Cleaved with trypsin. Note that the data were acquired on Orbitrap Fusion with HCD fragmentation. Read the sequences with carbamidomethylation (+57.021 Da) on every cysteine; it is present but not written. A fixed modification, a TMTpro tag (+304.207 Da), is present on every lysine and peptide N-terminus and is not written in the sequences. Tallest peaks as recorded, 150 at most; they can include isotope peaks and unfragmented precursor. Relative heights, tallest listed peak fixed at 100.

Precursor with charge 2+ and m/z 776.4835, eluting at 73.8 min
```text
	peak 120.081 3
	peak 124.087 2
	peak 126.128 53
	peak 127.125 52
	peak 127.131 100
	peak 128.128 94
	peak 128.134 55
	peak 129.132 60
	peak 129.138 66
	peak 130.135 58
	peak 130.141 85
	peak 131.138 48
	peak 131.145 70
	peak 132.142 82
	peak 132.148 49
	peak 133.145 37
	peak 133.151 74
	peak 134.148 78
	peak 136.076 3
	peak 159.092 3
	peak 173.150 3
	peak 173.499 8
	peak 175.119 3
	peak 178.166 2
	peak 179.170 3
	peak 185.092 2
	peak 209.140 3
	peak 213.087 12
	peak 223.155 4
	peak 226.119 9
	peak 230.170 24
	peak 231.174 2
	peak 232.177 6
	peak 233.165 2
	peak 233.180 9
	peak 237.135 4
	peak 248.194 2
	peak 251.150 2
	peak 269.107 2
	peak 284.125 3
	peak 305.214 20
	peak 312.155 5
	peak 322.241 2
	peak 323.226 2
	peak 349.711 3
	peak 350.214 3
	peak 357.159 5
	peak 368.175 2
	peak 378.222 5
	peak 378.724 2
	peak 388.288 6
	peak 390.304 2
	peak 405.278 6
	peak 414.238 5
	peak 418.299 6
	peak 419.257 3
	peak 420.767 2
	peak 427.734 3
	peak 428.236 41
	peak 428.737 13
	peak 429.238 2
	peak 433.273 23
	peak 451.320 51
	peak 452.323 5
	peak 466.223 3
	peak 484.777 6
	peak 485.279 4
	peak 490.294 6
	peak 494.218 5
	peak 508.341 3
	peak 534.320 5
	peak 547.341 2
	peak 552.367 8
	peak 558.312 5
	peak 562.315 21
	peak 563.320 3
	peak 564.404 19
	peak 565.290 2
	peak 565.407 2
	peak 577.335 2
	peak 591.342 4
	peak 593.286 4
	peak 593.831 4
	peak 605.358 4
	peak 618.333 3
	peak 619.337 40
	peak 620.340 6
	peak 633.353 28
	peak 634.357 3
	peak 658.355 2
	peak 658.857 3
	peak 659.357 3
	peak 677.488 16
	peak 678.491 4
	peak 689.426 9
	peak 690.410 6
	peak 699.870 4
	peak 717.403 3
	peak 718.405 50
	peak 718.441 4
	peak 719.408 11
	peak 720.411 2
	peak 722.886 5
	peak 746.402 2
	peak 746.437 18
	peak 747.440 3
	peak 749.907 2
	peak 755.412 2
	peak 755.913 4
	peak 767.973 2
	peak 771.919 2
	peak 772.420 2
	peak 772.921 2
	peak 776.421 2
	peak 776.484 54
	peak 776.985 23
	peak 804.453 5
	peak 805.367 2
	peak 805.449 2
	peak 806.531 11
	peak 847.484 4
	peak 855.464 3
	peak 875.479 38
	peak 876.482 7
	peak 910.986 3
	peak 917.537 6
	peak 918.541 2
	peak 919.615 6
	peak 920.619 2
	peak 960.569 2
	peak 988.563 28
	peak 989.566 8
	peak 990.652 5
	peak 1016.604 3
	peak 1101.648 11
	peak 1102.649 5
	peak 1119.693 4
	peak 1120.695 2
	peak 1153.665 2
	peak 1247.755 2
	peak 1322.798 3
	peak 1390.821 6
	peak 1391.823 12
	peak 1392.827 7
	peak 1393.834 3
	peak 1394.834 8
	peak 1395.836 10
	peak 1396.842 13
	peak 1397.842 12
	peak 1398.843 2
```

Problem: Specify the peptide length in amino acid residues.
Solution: 8 amino acid residues.

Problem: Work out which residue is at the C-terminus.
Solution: Lysine, i.e. K.

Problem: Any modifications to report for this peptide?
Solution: None to report.

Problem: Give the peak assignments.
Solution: 451.320 (y1), 564.404 (y2), 677.488 (y3), 806.531 (y4), 919.615 (y5), 990.652 (y6), 1119.693 (y7), 433.273 (b1), 562.315 (b2), 633.353 (b3), 746.437 (b4), 875.479 (b5), 988.563 (b6), 1101.648 (b7), 405.278 (a1), 534.320 (a2), 605.358 (a3), 718.441 (a4), 847.484 (a5), 960.569 (a6), 767.973 (parent-NH3++), 776.484 (parent++), 305.214 (cleaved tag), 126.128 (tag reporter), 127.125 (tag reporter), 127.131 (tag reporter), 128.128 (tag reporter), 128.134 (tag reporter), 129.132 (tag reporter), 129.138 (tag reporter), 130.135 (tag reporter), 130.141 (tag reporter), 131.138 (tag reporter), 131.145 (tag reporter), 132.142 (tag reporter), 132.148 (tag reporter), 133.145 (tag reporter), 133.151 (tag reporter), 134.148 (tag reporter), 452.323 (y1 13C), 563.320 (b2 13C), 565.407 (y2 13C), 634.357 (b3 13C), 678.491 (y3 13C), 747.440 (b4 13C), 776.985 (parent++ 13C), 876.482 (b5 13C), 920.619 (y5 13C), 989.566 (b6 13C), 1102.649 (b7 13C), 1120.695 (y7 13C)

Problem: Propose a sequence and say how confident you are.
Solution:
* QEALELIK | high